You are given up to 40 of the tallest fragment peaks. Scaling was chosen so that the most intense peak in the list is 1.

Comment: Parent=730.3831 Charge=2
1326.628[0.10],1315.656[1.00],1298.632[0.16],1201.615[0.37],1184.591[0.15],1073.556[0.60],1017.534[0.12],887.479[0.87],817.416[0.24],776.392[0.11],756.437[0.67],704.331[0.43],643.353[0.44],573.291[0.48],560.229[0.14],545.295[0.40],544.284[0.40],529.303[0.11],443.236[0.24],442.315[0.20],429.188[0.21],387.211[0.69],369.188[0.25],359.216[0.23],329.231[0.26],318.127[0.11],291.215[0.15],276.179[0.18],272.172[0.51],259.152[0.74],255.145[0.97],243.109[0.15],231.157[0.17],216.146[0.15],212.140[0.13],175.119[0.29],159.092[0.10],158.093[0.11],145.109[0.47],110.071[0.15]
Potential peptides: {"[iTRAQ4plex]-NQWMLVTGNPR": "99%"}
Modifications: an iTRAQ 4-plex tag on the N-terminus | Monoisotopic mass: 1458.7524 Da | Backbone bonds with an ion: 9 of 10 | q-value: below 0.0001 | Protein match: Cilia- and flagella-associated protein 161 (Cfap161, Q6P8Y0) | Location: 265-275 | Precursor neutral mass: 1458.752 Da | Residues whose order the peaks leave open: G8-N9
Assignments:
145.109,intact tag
158.093,y1-NH3+
159.092,imm. W
175.119,y1+
231.157,a1+
255.145,y2-NH3+
259.152,b1+
272.172,y2+
318.127,int WM
359.216,a2+
369.188,y3-NH3+
387.211,b2+
443.236,y4+
544.284,y5+
545.295,a3+
573.291,b3+
643.353,y6+
704.331,b4+
756.437,y7+
817.416,b5+
887.479,y8+
1017.534,b7+
1073.556,y9+
1184.591,y10-NH3+
1201.615,y10+

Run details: Source organism: Mus musculus. Experimental condition: material: sperm; itraq mix: Cmtm4 knockout and wild type. The enzyme used for digestion was trypsin. Instrument | Q Exactive.